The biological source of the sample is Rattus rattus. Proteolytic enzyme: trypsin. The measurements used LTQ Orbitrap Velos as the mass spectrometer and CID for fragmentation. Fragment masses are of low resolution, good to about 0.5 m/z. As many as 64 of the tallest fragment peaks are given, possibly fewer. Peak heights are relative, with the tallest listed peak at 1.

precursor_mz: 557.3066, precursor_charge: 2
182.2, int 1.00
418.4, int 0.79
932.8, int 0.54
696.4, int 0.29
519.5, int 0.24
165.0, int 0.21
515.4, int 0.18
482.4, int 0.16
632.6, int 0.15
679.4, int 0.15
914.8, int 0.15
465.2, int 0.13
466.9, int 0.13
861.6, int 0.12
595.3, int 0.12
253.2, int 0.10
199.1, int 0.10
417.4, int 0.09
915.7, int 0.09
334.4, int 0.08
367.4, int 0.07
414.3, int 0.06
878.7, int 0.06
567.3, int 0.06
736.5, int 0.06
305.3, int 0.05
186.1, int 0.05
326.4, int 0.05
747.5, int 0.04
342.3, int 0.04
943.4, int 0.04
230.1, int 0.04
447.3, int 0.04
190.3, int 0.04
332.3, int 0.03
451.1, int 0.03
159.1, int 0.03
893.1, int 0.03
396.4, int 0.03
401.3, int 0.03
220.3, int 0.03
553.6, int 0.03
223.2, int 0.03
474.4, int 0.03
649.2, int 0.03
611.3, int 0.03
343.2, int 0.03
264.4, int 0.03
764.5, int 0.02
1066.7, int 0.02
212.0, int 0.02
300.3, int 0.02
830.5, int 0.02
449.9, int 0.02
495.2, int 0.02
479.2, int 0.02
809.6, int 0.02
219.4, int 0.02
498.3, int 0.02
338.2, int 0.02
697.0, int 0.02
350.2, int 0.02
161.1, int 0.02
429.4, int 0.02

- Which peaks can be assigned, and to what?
  m/z 182.2: y1
m/z 253.2: y2
m/z 350.2: y3-NH3
m/z 367.4: y3
m/z 418.4: b1
m/z 465.2: y4-NH3
m/z 482.4: y4
m/z 519.5: b2
m/z 595.3: y5
m/z 632.6: b3
m/z 679.4: y6-NH3
m/z 696.4: y6
m/z 747.5: b4
m/z 861.6: b5
m/z 932.8: b6

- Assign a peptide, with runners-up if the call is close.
  [iTRAQ8plex]-ITLDNAY
Confidence: 99%

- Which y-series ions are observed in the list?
  y1, y2, y3, y4, y5 and y6.

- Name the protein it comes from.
  Pyruvate kinase PKM (Pkm, P11980, Rattus norvegicus), residues 142 to 148 (not unique: other genes encoding it, 4).

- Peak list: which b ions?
  b1, b2, b3, b4, b5 and b6.

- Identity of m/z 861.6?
  For m/z 861.6, the assignment is b5: the first 5 residues (ITLDN), charge 1+.